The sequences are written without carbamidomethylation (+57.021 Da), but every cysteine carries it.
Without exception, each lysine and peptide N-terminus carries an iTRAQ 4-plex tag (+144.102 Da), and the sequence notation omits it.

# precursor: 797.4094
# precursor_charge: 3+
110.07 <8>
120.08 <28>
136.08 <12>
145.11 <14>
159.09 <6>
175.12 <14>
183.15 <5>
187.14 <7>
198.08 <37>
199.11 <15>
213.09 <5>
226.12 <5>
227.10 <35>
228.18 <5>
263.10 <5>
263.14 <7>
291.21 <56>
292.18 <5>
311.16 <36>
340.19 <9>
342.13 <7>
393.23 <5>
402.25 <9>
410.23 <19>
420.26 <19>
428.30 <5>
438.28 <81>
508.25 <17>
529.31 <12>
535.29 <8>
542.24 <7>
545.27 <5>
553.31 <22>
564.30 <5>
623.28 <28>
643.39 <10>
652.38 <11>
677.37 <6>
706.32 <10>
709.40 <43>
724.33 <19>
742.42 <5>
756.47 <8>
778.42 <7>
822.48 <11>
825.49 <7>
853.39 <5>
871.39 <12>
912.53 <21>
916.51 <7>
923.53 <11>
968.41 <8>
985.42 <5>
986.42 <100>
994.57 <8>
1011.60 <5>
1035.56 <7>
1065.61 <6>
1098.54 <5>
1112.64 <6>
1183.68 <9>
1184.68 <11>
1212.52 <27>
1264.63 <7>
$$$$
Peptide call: FTDDTFDPELAATIGVDFK
Match probability: 90%
PTMs: only the fixed ones
Molecular formula: C104[13C]6H164N22[15N]2O35
Monoisotopic mass: 2389.1933 Da
Matched intensity: 63%
Bonds covered: 17 of 18
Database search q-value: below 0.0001
Protein: Ras-related protein Rab-18 (Rab18, P35293)
Location: 28-46
Neutral mass: 2389.206 Da
Identified fragments: 120.08 imm. F; 145.11 intact tag; 199.11 internal-PE-CO; 213.09 internal-DP; 227.10 internal-PE; 263.10 internal-FD; 291.21 y1; 292.18 b1; 340.19 internal-PEL; 342.13 internal-DPE; 393.23 b2; 438.28 y2; 508.25 b3; 553.31 y3; 623.28 b4; 652.38 y4; 706.32 b5-H2O; 709.40 y5; 724.33 b5; 822.48 y6; 853.39 b6-H2O; 871.39 b6; 923.53 y7; 968.41 b7-H2O; 986.42 b7; 994.57 y8; 1065.61 y9; 1212.52 b9

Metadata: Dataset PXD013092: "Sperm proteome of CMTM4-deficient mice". The sample was obtained from Mus musculus. Sample details: material: sperm; itraq mix: Cmtm4 knockout and wild type. Proteolysis: trypsin. Instrument of acquisition: Q Exactive.